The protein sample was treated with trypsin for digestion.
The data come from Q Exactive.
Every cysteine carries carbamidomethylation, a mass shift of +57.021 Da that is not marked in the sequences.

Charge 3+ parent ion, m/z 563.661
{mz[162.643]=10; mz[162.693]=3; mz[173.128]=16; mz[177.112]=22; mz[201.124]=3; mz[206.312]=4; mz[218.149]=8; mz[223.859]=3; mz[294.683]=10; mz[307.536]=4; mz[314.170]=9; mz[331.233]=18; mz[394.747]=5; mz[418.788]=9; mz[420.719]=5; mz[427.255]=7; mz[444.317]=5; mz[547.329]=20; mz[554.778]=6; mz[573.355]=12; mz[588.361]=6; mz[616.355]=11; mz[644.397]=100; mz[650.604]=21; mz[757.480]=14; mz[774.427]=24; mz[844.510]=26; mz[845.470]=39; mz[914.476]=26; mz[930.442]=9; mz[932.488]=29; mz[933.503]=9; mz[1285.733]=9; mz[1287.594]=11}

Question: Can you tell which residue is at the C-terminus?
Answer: K (lysine).

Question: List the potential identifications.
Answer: FQRAITGASLAEILAK (0.99)

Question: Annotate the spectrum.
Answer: 644.397 [y_6]; 845.470 [b_8]; 932.488 [b_9]; 914.476 [b_9-H2O]; 844.510 [y_8]; 774.427 [b_7]; 331.233 [y_3]; 757.480 [y_7]; 573.355 [y_5]; 616.355 [b_5]; 314.170 [int(LAE)]; 218.149 [y_2]; 427.255 [int(LAEI)]; 588.361 [a_5]; 444.317 [y_4]; 201.124 [y_2-NH3]

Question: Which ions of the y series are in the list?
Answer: y2, y3, y4, y5, y6, y7 and y8.

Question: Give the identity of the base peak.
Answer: What appears at m/z 644.397 is y_6, namely the last 6 residues (AEILAK), charge 1+.